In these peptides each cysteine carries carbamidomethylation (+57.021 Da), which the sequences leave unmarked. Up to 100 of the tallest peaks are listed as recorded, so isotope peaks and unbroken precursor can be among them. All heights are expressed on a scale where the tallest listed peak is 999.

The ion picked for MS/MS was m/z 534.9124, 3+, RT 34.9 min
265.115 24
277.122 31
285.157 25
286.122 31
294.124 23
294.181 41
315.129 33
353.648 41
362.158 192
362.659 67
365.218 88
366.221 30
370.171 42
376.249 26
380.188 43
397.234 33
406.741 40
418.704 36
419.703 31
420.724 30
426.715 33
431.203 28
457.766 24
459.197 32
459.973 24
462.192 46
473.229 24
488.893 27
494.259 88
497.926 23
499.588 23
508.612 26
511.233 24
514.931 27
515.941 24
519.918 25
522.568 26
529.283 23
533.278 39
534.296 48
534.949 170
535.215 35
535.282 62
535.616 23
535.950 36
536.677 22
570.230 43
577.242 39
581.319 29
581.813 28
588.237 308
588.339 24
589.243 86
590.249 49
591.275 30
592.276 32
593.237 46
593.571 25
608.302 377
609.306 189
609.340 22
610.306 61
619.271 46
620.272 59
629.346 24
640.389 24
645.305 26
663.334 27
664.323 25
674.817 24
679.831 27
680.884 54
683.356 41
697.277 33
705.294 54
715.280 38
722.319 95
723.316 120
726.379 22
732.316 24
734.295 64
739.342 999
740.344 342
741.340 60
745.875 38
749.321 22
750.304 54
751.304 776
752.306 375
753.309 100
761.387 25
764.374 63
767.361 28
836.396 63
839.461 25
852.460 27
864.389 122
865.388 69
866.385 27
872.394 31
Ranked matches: {"SSHFEYIMNEAFK": 0.99}
Formula: C73H103N17O22S
Error: -1.9 ppm
Intensity explained: 62%
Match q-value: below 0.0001
Measured neutral mass: 1601.715 Da
Fragment matches: 294.181 -> y2, 315.129 -> NEA internal, 365.218 -> y3, 366.221 -> y3 iso1, 370.171 -> y6²⁺, 426.715 -> y7²⁺, 431.203 -> a4, 459.197 -> b4, 494.259 -> y4, 570.230 -> b5-H2O, 577.242 -> HFEY internal, 588.237 -> b5, 589.243 -> b5 iso1, 590.249 -> b5 iso2, 591.275 -> y5-NH3, 608.302 -> y5, 609.306 -> y5 iso1, 610.306 -> y5 iso2, 722.319 -> y6-NH3, 739.342 -> y6, 740.344 -> y6 iso1, 751.304 -> b6, 752.306 -> b6 iso1, 753.309 -> b6 iso2, 836.396 -> a7, 864.389 -> b7, 865.388 -> b7 iso1, 866.385 -> b7 iso2

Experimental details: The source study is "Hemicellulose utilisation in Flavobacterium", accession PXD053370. Sample origin: Flavobacterium sp. F52. Sample details: material: whole cells; medium: minimal A medium with glucose. Protein digestion was performed with trypsin. The instrument in this experiment was Orbitrap Fusion.